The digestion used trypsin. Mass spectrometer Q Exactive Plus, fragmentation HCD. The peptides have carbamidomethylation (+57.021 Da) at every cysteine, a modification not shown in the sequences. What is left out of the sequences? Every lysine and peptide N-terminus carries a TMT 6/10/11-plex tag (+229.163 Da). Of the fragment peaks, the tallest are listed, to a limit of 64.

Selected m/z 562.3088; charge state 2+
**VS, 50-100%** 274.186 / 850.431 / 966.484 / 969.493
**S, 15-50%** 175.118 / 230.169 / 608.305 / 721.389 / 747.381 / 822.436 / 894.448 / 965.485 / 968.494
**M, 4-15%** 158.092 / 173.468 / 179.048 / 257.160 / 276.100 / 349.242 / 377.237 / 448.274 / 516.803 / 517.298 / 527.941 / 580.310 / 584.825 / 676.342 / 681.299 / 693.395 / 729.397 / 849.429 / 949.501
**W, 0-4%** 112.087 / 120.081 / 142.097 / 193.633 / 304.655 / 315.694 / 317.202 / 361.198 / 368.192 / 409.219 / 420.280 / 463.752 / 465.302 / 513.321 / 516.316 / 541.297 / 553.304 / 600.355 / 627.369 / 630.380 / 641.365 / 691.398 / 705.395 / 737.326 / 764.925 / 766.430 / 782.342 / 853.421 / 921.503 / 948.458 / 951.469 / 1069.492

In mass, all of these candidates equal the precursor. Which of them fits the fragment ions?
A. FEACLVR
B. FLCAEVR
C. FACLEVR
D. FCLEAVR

Answer: C

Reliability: 99%
Fragment annotation: 112.087: immonium R-NH3, 120.081: immonium F, 158.092: y1-NH3, 175.118: y1, 230.169: whole tag, 257.160: y2-NH3, 274.186: y2, 349.242: a1, 377.237: b1, 420.280: a2, 448.274: b2, 516.316: y4, 553.304: precursor-H2O^2, 580.310: a3, 608.305: b3, 676.342: y5, 693.395: a4, 721.389: b4, 747.381: y6, 822.436: a5, 850.431: b5, 921.503: a6, 949.501: b6